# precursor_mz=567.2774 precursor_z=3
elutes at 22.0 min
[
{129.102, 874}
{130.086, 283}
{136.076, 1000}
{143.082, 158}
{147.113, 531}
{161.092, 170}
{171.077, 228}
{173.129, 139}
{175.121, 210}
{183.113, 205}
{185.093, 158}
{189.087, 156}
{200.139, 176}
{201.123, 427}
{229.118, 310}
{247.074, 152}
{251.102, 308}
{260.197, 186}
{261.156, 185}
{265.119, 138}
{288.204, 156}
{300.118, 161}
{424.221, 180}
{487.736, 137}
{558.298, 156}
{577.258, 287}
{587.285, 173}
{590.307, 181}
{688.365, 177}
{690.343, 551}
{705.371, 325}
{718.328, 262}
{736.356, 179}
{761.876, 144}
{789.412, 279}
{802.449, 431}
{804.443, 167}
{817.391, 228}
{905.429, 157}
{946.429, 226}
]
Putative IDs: {"IDYETNSM(+15.99)VNKEIK": "90%"}
Formula: C72H118N18O27S
Error: -1.8 ppm
Intensity explained: 38%
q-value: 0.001
Neutral mass: 1698.810 Da
Order taken from the database: I1-D2, Y3-E4, T5-E12
Peaks accounted for:
[
{129.102, 874} "y1-H2O"
{130.086, 283} "y1-NH3"
{136.076, 1000} "immonium Y"
{143.082, 158} "unknown"
{147.113, 531} "y1"
{161.092, 170} "unknown"
{171.077, 228} "unknown"
{173.129, 139} "unknown"
{175.121, 210} "unknown"
{183.113, 205} "unknown"
{185.093, 158} "unknown"
{189.087, 156} "unknown"
{200.139, 176} "unknown"
{201.123, 427} "a2"
{229.118, 310} "b2"
{247.074, 152} "unknown"
{251.102, 308} "unknown"
{260.197, 186} "y2"
{261.156, 185} "unknown"
{265.119, 138} "unknown"
{288.204, 156} "unknown"
{300.118, 161} "unknown"
{424.221, 180} "unknown"
{487.736, 137} "unknown"
{558.298, 156} "unknown"
{577.258, 287} "unknown"
{587.285, 173} "unknown"
{590.307, 181} "y10^2"
{688.365, 177} "unknown"
{690.343, 551} "unknown"
{705.371, 325} "unknown"
{718.328, 262} "unknown"
{736.356, 179} "y12^2"
{761.876, 144} "unknown"
{789.412, 279} "unknown"
{802.449, 431} "unknown"
{804.443, 167} "unknown"
{817.391, 228} "unknown"
{905.429, 157} "unknown"
{946.429, 226} "unknown"
]

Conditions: For digestion, trypsin was used. Acquisition: HCD on Q Exactive HF.